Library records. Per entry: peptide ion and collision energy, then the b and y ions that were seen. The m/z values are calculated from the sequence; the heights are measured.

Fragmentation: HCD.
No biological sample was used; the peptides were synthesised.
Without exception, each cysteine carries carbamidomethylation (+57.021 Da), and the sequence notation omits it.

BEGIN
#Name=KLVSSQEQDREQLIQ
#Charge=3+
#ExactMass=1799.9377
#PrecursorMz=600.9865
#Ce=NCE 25
[147.076,549] = y1
[260.160,100] = y2
[341.255,10] = b3
[650.828,30] = b11(2+)
[714.857,290] = b12(2+)
[771.400,889] = b13(2+)
[827.942,999] = b14(2+)
END

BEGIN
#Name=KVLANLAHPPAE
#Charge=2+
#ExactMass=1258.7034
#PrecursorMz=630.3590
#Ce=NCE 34
[148.060,40] = y1
[219.098,30] = y2
[228.171,60] = b2
[316.150,210] = y3
[341.255,30] = b3
[412.292,10] = b4
[413.203,999] = y4
[424.261,50] = b8(2+)
[550.262,70] = y5
[556.832,20] = b11(2+)
[621.299,20] = y6
[639.419,20] = b6
[710.456,40] = b7
[734.383,20] = y7
[847.515,120] = b8
[848.426,20] = y8
[919.463,70] = y9
[1032.547,100] = y10
[1131.616,30] = y11
END

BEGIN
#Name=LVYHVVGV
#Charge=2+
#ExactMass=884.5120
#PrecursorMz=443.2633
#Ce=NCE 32
[118.086,739] = y1
[175.108,799] = y2
[213.160,290] = b2
[257.145,30] = b4(2+)
[274.176,60] = y3
[306.679,20] = b5(2+)
[356.213,30] = b6(2+)
[373.245,50] = y4
[376.223,20] = b3
[510.303,170] = y5
[513.282,999] = b4
[612.350,769] = b5
[673.367,410] = y6
[711.419,160] = b6
[768.440,130] = b7
[772.435,110] = y7
END

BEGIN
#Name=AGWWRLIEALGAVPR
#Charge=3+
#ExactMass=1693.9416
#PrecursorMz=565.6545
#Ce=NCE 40
[129.066,30] = b2
[175.119,110] = y1
[272.172,180] = y2
[306.695,10] = y6(2+)
[315.145,30] = b3
[329.166,30] = b5(2+)
[371.240,70] = y3
[385.708,20] = b6(2+)
[442.277,130] = y4
[499.299,999] = y5
[506.772,20] = b8(2+)
[597.870,30] = y11(2+)
[612.383,190] = y6
[657.326,110] = b5
[683.420,140] = y7
[690.909,130] = y12(2+)
[770.410,100] = b6
[783.949,40] = y13(2+)
[812.462,170] = y8
[883.494,60] = b7
[925.547,10] = y9
[1012.536,220] = b8
[1038.631,10] = y10
[1083.573,140] = b9
END

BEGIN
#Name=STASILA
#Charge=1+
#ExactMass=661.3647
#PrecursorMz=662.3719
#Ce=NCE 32
[189.087,484] = b2
[203.139,303] = y2
[260.124,272] = b3
[316.223,61] = y3
[347.156,999] = b4
[460.240,303] = b5
[573.324,61] = b6
END

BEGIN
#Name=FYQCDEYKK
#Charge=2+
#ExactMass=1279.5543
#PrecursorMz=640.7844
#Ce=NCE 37
[147.113,430] = y1
[275.208,559] = y2
[311.139,290] = b2
[438.271,440] = y3
[439.198,70] = b3
[485.719,40] = y7(2+)
[682.341,340] = y5
[714.255,40] = b5
[842.371,999] = y6
[970.430,659] = y7
[1133.493,360] = y8
END

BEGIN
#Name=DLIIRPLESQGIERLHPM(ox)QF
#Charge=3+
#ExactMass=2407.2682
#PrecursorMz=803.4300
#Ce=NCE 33
[166.086,50] = y1
[229.118,140] = b2
[294.145,100] = y2
[342.202,70] = b3
[441.180,70] = y3
[455.286,10] = b4
[538.233,340] = y4
[611.388,50] = b5
[611.843,10] = b11(2+)
[729.862,20] = y12(2+)
[810.957,170] = b14(2+)
[821.524,10] = b7
[867.499,130] = b15(2+)
[899.451,10] = y15(2+)
[936.029,999] = b16(2+)
[950.567,50] = b8
[984.555,20] = b17(2+)
[1037.599,20] = b9
[1058.073,20] = b18(2+)
[1090.586,20] = y18(2+)
[1222.679,20] = b11
END

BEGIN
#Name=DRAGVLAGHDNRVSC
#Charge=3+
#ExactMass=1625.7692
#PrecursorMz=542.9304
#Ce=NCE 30
[179.048,449] = y1
[266.081,269] = y2
[272.135,38] = b2
[306.677,51] = b6(2+)
[342.195,38] = b7(2+)
[365.149,26] = y3
[370.706,26] = b8(2+)
[400.194,38] = b4
[439.236,359] = b9(2+)
[444.193,999] = y7(2+)
[472.704,512] = y8(2+)
[496.749,410] = b10(2+)
[499.262,487] = b5
[508.222,282] = y9(2+)
[521.250,64] = y4
[553.771,51] = b11(2+)
[564.764,103] = y10(2+)
[612.346,423] = b6
[614.299,26] = y11(2+)
[631.821,179] = b12(2+)
[635.293,474] = y5
[642.809,77] = y12(2+)
[678.328,128] = y13(2+)
[681.355,115] = b13(2+)
[683.383,295] = b7
[724.871,269] = b14(2+)
[740.405,807] = b8
[750.320,820] = y6
[887.379,115] = y7
[944.400,218] = y8
[992.491,13] = b10
[1015.437,103] = y9
END